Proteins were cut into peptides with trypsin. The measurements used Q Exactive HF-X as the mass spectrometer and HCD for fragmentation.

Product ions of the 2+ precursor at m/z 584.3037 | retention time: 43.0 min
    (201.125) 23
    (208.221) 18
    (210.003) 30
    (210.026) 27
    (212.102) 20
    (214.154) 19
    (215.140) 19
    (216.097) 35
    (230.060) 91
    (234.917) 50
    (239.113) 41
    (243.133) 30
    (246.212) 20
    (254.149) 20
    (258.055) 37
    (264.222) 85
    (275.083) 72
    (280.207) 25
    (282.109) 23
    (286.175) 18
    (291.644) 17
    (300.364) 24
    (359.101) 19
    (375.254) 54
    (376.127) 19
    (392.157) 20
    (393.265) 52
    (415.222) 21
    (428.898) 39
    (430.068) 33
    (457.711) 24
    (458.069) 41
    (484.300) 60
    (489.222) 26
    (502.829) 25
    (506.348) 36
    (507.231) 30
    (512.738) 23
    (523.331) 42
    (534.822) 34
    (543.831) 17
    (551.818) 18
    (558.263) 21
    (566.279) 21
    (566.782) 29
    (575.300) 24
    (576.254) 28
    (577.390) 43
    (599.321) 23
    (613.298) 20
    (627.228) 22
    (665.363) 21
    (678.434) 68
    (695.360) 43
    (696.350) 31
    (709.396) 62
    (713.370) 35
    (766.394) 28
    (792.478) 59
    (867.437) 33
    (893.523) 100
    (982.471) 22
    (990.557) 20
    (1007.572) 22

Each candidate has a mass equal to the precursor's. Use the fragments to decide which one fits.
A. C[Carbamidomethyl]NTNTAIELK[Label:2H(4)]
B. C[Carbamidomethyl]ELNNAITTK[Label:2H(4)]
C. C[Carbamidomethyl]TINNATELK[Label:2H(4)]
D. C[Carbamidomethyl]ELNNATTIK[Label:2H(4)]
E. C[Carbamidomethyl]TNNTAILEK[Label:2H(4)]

The answer is A.

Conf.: 0.99
Matched peaks:
y2-H2O 246.21
b2-NH3 258.06
y2 264.22
b2 275.08
internal TAI 286.18
b3-NH3 359.10
y3-H2O 375.25
b3 376.13
y3 393.27
internal TAIE 415.22
y4 506.35
precursor-H2O²⁺ 575.30
y5 577.39
y6 678.43
y7 792.48
y8 893.52
y9-NH3 990.56
y9 1007.57